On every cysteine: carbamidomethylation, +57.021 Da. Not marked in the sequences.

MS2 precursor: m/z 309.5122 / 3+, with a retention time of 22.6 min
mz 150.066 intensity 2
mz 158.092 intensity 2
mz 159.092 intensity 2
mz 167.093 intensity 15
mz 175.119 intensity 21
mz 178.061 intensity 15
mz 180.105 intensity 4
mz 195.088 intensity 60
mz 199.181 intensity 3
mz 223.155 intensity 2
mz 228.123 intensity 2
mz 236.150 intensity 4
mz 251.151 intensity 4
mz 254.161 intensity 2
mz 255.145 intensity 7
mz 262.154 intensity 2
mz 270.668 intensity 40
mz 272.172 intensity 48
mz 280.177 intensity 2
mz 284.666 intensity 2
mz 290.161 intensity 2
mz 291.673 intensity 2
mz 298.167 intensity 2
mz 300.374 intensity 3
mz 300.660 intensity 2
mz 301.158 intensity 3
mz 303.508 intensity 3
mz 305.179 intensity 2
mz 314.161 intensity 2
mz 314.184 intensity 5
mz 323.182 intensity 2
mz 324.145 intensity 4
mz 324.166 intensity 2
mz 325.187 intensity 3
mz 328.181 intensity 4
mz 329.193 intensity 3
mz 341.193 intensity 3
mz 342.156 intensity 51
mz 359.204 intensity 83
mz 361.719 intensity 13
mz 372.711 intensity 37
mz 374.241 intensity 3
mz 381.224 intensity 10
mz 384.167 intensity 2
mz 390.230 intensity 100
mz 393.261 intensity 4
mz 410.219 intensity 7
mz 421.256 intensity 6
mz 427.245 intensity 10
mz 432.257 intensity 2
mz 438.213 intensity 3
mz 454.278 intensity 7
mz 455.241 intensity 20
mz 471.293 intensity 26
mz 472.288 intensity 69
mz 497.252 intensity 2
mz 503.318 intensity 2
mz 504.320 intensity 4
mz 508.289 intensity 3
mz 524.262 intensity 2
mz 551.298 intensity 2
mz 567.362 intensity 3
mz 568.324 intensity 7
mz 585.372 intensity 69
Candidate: FGHLLSPR
Certainty: 99%
Modifications: none | Formula: C43H67N13O10 | Monoisotopic mass: 925.5134 Da | Mass error: +1.5 ppm | Explained intensity: 76% | Source protein: AP2 domain transcription factor AP2XI-2 (AP2XI2, A0A125YJB8) | Location: 1185-1192 | Order not shown by the fragments: none
Assigned peaks: 175.119 y(1); 272.172 y(2); 359.204 y(3); 180.105 y(3)++; 472.288 y(4); 585.372 y(5); 361.719 y(6)++; 390.230 y(7)++; 342.156 b(3); 455.241 b(4); 228.123 b(4)++; 568.324 b(5); 284.666 b(5)++; 328.181 b(6)++; 158.092 y(1)-NH3; 254.161 y(2)-H2O; 255.145 y(2)-NH3; 341.193 y(3)-H2O; 454.278 y(4)-H2O; 567.362 y(5)-H2O; 381.224 y(7)-H2O++; 324.145 b(3)-H2O; 314.161 a(3); 427.245 a(4); 303.508 precursor-H2O+++; 167.093 int. GH-CO; 195.088 int. GH; 223.155 int. HL-CO; 251.151 int. HL; 421.256 int. GHLL

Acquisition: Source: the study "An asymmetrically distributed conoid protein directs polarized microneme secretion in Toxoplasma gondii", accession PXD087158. The analysed material came from Toxoplasma gondii ME49. The sample: extract: streptavidin enrichment of biotinylated proteins, in-gel tryptic digest. Proteolysis was carried out with trypsin.